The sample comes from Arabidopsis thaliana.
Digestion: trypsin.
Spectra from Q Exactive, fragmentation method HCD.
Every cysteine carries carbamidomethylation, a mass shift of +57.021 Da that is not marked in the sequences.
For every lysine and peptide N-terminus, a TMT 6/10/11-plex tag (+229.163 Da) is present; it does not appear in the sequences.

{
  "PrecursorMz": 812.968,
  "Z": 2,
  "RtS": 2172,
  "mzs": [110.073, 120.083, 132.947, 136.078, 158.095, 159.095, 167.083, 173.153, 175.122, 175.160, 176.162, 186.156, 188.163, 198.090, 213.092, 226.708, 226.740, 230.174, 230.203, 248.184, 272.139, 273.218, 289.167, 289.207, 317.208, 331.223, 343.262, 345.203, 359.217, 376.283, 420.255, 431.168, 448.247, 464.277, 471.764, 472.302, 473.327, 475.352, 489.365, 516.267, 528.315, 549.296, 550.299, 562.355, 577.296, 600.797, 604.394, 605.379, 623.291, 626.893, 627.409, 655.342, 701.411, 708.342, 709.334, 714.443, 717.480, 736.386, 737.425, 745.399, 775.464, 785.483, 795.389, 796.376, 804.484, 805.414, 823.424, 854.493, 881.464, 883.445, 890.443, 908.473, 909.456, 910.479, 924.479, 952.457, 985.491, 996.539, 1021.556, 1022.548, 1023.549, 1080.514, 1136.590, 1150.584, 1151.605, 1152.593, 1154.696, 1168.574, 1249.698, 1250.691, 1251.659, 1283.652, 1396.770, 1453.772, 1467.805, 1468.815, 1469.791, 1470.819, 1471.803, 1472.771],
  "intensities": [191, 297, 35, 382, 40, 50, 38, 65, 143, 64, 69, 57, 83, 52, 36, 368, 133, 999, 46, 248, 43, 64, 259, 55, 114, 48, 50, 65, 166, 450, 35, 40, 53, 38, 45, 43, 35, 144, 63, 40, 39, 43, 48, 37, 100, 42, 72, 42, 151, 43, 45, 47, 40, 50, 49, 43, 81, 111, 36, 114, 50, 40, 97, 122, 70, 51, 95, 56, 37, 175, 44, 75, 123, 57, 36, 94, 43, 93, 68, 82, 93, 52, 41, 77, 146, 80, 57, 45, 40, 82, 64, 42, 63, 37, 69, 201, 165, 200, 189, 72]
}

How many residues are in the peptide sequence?
10 residues in total.

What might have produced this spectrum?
{"SMEMSLLEVK": 0.99}

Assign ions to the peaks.
230.174 whole tag, 289.207 a1, 317.208 b1, 376.283 y1, 420.255 a2, 448.247 b2, 475.352 y2, 549.296 a3, 577.296 b3, 604.394 y3, 708.342 b4, 717.480 y4, 795.389 b5, 890.443 b6-H2O, 908.473 b6, 1021.556 b7, 1022.548 b7 isotope, 1023.549 b7 2nd isotope, 1150.584 b8

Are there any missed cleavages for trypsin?
The peptide contains none.

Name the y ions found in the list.
y1, y2, y3 and y4.